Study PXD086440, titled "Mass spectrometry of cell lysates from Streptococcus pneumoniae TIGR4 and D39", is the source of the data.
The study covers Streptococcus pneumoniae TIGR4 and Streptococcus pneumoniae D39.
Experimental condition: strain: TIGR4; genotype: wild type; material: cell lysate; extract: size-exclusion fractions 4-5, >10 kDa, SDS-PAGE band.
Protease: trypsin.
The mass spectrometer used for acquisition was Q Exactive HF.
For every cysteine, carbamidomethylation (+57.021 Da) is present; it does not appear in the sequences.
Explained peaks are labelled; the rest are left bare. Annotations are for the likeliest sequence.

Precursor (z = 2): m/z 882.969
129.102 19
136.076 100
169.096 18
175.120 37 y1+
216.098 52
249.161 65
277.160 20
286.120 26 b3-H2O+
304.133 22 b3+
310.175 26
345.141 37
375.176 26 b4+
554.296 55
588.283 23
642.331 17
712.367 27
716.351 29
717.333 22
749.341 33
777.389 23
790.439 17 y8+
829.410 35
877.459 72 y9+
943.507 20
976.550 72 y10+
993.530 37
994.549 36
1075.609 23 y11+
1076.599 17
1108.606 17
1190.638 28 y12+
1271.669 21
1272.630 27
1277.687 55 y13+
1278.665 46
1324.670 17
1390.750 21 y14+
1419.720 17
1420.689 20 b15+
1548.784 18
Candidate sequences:
- MTAALSDVVSGSVTTAVR [very likely]
Mods: none | Chemical formula: C73H129N21O27S | Explained intensity: 32% | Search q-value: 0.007 | Source protein: DhaL domain-containing protein (SP_0443, A0A0H2UNS2) | Order not fixed by the main ion series: M1-A3, G11-T15, A16-V17